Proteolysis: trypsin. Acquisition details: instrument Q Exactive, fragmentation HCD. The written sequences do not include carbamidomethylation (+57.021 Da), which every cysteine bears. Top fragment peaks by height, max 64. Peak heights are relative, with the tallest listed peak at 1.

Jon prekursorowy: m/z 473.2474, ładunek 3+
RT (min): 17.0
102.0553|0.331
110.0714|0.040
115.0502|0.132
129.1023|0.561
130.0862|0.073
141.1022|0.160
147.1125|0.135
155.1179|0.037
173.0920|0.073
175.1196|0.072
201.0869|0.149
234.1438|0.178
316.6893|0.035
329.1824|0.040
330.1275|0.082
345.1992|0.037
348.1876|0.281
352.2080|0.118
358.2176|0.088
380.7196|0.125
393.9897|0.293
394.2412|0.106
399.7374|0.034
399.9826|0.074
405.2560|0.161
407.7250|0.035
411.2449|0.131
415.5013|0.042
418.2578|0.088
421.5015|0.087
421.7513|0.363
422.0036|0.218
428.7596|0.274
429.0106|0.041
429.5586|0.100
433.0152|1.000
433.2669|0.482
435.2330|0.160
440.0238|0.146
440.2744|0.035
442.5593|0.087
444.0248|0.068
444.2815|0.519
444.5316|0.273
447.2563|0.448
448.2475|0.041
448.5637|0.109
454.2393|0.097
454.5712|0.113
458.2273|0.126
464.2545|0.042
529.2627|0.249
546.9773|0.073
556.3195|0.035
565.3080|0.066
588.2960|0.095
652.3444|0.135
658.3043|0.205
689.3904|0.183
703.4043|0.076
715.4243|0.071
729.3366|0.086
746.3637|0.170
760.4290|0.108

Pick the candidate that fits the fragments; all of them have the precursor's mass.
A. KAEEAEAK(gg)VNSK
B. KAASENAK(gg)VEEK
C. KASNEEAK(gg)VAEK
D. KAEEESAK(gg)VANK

A, that is, KAEEAEAK(gg)VNSK. Totals of matched b and y ions: 13 for A, 1 for B, 1 for C and 3 for D.

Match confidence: high, 99%
Marked peaks:
Imm-E	102.0553
y1-H2O+	129.1023
y1-NH3+	130.0862
y1+	147.1125
y2+	234.1438
b3+	329.1824
AEE internal	330.1275
y5++	345.1992
y3+	348.1876
y6++	380.7196
y4+	447.2563
b4+	458.2273
b5+	529.2627
b6+	658.3043
y5+	689.3904
b7+	729.3366
y6+	760.4290